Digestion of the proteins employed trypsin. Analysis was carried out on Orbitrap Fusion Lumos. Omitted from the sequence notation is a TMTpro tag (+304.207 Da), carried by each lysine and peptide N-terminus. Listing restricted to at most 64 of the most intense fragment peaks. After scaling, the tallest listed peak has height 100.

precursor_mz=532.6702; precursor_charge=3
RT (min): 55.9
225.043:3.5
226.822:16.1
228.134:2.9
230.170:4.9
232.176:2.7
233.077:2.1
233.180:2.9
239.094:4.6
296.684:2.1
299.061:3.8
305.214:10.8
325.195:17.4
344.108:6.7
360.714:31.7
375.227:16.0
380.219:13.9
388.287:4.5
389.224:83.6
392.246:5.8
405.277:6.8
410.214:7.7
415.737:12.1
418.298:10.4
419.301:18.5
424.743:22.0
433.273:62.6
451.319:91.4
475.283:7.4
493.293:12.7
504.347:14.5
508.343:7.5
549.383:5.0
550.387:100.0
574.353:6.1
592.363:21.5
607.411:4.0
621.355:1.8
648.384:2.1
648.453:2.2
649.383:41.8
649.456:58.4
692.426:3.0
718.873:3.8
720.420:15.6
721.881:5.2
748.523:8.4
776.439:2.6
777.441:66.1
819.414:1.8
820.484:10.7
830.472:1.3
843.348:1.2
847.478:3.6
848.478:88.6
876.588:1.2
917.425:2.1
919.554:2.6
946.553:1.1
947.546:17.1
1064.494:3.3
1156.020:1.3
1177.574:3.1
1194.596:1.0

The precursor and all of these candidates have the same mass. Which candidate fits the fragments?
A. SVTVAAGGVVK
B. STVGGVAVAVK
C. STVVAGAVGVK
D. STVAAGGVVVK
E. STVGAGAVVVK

It's E: STVGAGAVVVK.

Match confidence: confident, 99%
Fragment annotation: int(VGA) 228.134, whole tag 305.214, b1 392.246, y1 451.319, b2-H2O 475.283, b2 493.293, y2 550.387, b3-H2O 574.353, b3 592.363, b4 649.383, y3 649.456, a5 692.426, b5 720.420, y4 748.523, b6 777.441, a7 820.484, b7-H2O 830.472, b7 848.478, y6 876.588, a8 919.554, b8 947.546